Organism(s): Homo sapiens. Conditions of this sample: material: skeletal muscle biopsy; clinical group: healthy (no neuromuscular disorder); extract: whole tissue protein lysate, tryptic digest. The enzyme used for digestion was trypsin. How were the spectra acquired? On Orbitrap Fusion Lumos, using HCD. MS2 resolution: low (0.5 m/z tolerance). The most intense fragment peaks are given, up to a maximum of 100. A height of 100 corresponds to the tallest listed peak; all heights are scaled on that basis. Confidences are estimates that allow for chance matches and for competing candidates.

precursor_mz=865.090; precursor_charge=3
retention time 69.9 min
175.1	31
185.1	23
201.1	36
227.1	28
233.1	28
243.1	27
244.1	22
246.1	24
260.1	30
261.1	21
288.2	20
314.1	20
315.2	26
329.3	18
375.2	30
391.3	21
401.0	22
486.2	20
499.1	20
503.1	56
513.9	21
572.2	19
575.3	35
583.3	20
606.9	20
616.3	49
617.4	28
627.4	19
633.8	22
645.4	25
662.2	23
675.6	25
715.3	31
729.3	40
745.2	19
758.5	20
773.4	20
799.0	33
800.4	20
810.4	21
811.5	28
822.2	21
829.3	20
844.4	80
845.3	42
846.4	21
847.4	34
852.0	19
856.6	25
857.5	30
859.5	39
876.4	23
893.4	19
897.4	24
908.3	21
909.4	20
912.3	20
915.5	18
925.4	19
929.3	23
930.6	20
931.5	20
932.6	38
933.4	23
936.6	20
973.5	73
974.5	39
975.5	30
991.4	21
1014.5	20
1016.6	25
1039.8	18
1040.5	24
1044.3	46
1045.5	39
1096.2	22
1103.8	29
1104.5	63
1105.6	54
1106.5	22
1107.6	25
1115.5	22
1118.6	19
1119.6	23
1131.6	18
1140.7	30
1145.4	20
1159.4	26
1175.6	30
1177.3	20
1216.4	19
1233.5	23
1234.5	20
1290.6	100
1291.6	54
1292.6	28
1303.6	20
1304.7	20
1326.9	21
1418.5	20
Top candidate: KKLETDISQ[+0.9840]MQGEMEDILQEAR
Match probability: 60%
Not ruled out: KKLETDISQMQGEMEDILQEAR via the M+1 peak - 30%
Deamidation and a 13C precursor both add about 1 Da.
Protein match: Myosin-2 (MYH2, Q9UKX2)
Species: Homo sapiens
Ion assignments under the best match: 175.1 [y1], 246.1 [y2], 375.2 [y3], 503.1 [y4], 616.3 [y5], 729.3 [y6], 844.4 [y7], 973.5 [y8], 1104.5 [y9], 1233.5 [y10], 1290.6 [y11], 1418.5 [y12], 715.3 [b6], 915.5 [b8], 1175.6 [b10], 1303.6 [b11], 932.6 [b16^2], 486.2 [y4-17], 583.3 [b5-17], 810.4 [b7-18], 800.4 [a7], 845.3 [y7 iso1], 974.5 [y8 iso1], 1105.6 [y9 iso1], 1234.5 [y10 iso1], 1291.6 [y11 iso1], 1304.7 [b11 iso1]